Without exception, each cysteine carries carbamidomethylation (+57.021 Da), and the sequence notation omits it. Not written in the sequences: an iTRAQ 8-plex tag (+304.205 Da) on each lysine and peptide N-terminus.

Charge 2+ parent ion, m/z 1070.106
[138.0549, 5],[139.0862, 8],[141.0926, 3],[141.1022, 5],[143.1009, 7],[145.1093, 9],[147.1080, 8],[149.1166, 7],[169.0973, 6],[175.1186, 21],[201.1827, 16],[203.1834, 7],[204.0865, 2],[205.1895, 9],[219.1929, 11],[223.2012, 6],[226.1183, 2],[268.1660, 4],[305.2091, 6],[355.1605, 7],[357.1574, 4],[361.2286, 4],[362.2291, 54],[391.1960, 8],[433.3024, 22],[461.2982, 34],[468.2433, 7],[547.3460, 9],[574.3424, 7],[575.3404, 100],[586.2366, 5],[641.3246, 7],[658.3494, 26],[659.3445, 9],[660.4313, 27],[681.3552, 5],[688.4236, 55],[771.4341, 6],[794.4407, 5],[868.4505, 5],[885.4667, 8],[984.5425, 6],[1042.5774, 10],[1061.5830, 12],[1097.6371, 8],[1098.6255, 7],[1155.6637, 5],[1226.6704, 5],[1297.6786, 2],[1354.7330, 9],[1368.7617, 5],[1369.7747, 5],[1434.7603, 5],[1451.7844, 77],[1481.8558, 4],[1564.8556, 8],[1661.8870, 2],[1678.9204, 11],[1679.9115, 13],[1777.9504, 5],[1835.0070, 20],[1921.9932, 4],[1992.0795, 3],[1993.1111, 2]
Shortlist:
* GVNLPGAELVNLPAVSER | secure, 99%
Modifications: only the fixed ones; Intensity explained: 78%; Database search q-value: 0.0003; Neutral mass: 2138.197 Da; Residues the ladder does not order: G6-A7, P13-V15, S16-E17
Identified fragments:
175.1186	y1+
391.1960	y3+
658.3494	y6+
771.4341	y7+
885.4667	y8+
984.5425	y9+
1097.6371	y10+
1226.6704	y11+
1354.7330	y13+
1451.7844	y14+
1564.8556	y15+
1678.9204	y16+
1777.9504	y17+
362.2291	b1+
461.2982	b2+
575.3404	b3+
688.4236	b4+
1042.5774	b8+
1155.6637	b9+
1368.7617	b11+
1481.8558	b12+
641.3246	y6-NH3+
868.4505	y8-NH3+
1434.7603	y14-NH3+
1661.8870	y16-NH3+
433.3024	a2+
547.3460	a3+
660.4313	a4+
1061.5830	prec-NH3++
141.1022	int. PA-CO
169.0973	int. PA
226.1183	int. PGA
268.1660	int. LPG
355.1605	int. PGAE
468.2433	int. PGAEL
305.2091	tag ion
1369.7747	b11+ iso1
1679.9115	y16+ iso1

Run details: The digestion used trypsin. Spectra from Q Exactive.